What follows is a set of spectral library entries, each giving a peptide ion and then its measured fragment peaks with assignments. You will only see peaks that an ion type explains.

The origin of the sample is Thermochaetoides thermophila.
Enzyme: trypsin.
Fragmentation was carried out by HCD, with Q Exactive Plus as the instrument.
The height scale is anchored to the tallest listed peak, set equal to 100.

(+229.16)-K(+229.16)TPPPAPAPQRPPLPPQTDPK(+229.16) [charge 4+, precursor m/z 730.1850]
230.170 10 cleaved tag
294.216 5 b1(2+)
344.741 27 b2(2+)
363.202 4 PPPA internal
376.274 4 y1
384.262 6 b3-H2O(2+)
393.267 9 b3(2+)
441.793 9 b4(2+)
473.327 100 y2
506.286 21 y7(2+)
525.838 48 b6(2+)
533.995 4 b11(3+)
539.245 7 PPQTD internal
567.328 4 y13(3+)
587.427 13 b1
609.883 15 b8(2+)
623.358 4 y15(3+)
636.394 4 b14(3+)
636.725 6 b14(3+) M+1
659.882 4 y10(2+)
660.480 6 a2
688.474 26 b2
689.404 7 y4
711.738 14 y18(3+)
725.932 7 prec-NH3(4+)
744.088 17 y19(3+)
815.805 15 b19(3+)
850.488 33 y13(2+)
886.006 8 y14(2+)
914.514 8 y6
934.532 49 y15(2+)
954.084 17 b14(2+)
970.050 13 y16(2+)
1011.565 11 y7
1018.574 28 y17(2+)
1050.670 14 b6
1067.102 15 y18(2+)
1115.630 9 y19(2+)
1223.200 4 b19(2+)
1223.704 8 b19(2+) M+1
1318.750 4 y10
Estimated confidence: very strong

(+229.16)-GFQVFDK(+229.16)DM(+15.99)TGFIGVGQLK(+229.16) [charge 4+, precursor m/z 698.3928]
120.080 35 imm. F
157.097 7 GV internal
186.087 14 GQ internal
230.170 23 cleaved tag
376.274 100 y1
489.359 67 y2
562.317 20 b3
600.393 6 y3-NH3
617.417 25 y3
640.874 15 b7(2+)
657.413 13 y4-NH3
661.386 21 b4
674.438 85 y4
694.138 5 prec-NH3(4+)
771.903 14 b9(2+)
773.504 8 y5
808.452 7 b5
813.504 6 y6-NH3
822.429 7 b10(2+)
822.930 9 b10(2+) M+1
830.529 41 y6
841.932 8 b11-H2O(2+)
850.938 48 b11(2+)
915.464 5 b12-H2O(2+)
923.480 13 b6
924.471 82 b12(2+)
943.612 6 y7
981.012 25 b13(2+)
1009.525 57 b14(2+)
1059.061 6 b15(2+)
1087.573 10 b16(2+)
Estimated confidence: very strong

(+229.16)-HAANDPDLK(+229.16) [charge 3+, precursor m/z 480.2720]
110.071 5 imm. H
184.118 7 b1(2+)
185.092 12 DP-CO internal
186.087 3 AN internal
213.086 28 DP internal
219.636 20 b2(2+)
230.077 6 ND internal
230.170 30 cleaved tag
255.155 17 b3(2+)
301.113 4 AND internal
312.176 27 b4(2+)
326.171 3 PDL internal
328.113 7 DPD internal
339.233 8 a1
342.217 6 y4-H2O(2+)
351.222 31 y4(2+)
360.684 3 b5-H2O(2+)
361.176 34 b5-NH3(2+)
367.228 56 b1
369.689 59 b5(2+)
376.274 86 y1
410.270 4 a2
438.265 45 b2
467.216 7 b7-NH3(2+)
475.729 7 b7(2+)
489.358 100 y2
509.302 35 b3
586.375 9 y3-H2O
595.351 4 a4
604.385 85 y3
623.345 37 b4
683.427 7 y4-H2O
701.438 83 y4
720.359 4 b5-H2O
721.347 8 b5-NH3
738.372 78 b5
816.463 5 y5
933.423 4 b7-NH3
950.452 8 b7
Estimated confidence: very strong

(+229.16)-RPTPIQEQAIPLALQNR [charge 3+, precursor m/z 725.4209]
175.118 3 y1
183.149 4 PI-CO internal
211.143 3 PI internal
230.170 3 cleaved tag
282.181 2 AIP internal
386.270 2 b1
397.756 2 b5(2+)
406.242 9 y7(2+)
417.220 2 y3
461.786 9 b6(2+)
526.307 9 b7(2+)
530.302 3 y4
567.342 2 b3-NH3
581.823 2 b8-NH3(2+)
590.336 45 b8(2+)
601.341 11 y5
617.345 3 b9-NH3(2+)
625.855 51 b9(2+)
673.884 1 b10-NH3(2+)
682.396 21 b10(2+)
714.425 8 y6
719.750 5 prec-NH3(3+)
766.515 2 a5
777.483 3 b5-NH3
787.462 2 b12(2+)
794.511 2 b5
811.477 100 y7
822.979 2 b13(2+)
823.484 2 b13(2+) M+1
922.565 3 b6
924.561 9 y8
995.597 11 y9
1051.609 4 b7
1123.653 5 y10
1179.664 2 b8
1222.709 5 a9
1250.701 9 b9
1335.793 5 a10
1363.784 6 b10
Estimated confidence: very strong

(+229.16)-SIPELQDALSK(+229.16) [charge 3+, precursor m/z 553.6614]
101.070 1 imm. Q
187.071 2 DA internal
227.102 4 PE internal
230.169 7 cleaved tag
242.149 6 LQ internal
244.092 16 QD internal
315.129 3 QDA internal
317.201 5 b1
357.175 9 LQD internal
376.274 26 y1
402.290 4 a2
412.275 2 b2-H2O
430.285 46 b2
436.754 3 y6-H2O(2+)
463.306 91 y2
468.243 2 PELQ internal
558.379 2 y3-H2O
576.390 42 y3
583.271 9 PELQD internal
628.384 7 a4
647.428 20 y4
656.380 100 b4
741.469 6 a5
744.443 3 y5-H2O
751.451 3 b5-H2O
762.454 28 y5
769.464 42 b5
873.490 4 y6-NH3
890.508 3 y6
897.521 4 b6
995.524 2 b7-NH3
1012.549 8 b7
1066.566 2 b8-NH3
1083.585 7 b8
Estimated confidence: very strong